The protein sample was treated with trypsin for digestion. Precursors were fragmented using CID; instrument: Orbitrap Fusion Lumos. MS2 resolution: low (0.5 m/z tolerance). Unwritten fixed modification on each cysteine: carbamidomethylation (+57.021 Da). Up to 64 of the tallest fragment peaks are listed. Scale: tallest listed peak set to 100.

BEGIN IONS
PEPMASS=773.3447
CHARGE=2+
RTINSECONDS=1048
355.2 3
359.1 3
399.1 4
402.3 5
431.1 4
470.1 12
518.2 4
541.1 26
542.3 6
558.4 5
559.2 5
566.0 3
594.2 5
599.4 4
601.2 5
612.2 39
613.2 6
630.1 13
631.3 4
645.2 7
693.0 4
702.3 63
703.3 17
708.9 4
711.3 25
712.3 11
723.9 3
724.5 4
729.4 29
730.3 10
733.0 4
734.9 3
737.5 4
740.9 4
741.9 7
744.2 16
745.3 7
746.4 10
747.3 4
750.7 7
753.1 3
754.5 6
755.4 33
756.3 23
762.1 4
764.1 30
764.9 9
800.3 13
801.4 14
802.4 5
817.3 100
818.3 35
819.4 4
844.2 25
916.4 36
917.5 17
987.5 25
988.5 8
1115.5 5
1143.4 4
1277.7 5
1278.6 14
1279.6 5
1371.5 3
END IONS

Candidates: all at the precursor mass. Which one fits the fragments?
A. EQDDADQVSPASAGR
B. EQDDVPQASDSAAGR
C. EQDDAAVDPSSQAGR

Select C (EQDDAAVDPSSQAGR).

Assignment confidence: 99%
Identified fragments: y4+ (431.1) | y5+ (518.2) | y7+ (702.3) | y8+ (817.3) | y9+ (916.4) | y10+ (987.5) | y14++ (708.9) | b6+ (630.1) | b7+ (729.4) | b8+ (844.2) | b11+ (1115.5) | b14+ (1371.5) | y8-NH3+ (800.3) | b3-H2O+ (355.2) | b4-H2O+ (470.1) | b5-H2O+ (541.1) | b6-H2O+ (612.2) | b7-H2O+ (711.3) | precursor-H2O++ (764.1) | b6+ isotope (631.3) | y7+ isotope (703.3) | b7+ isotope (730.3) | y8+ isotope (818.3) | y9+ isotope (917.5) | y10+ isotope (988.5)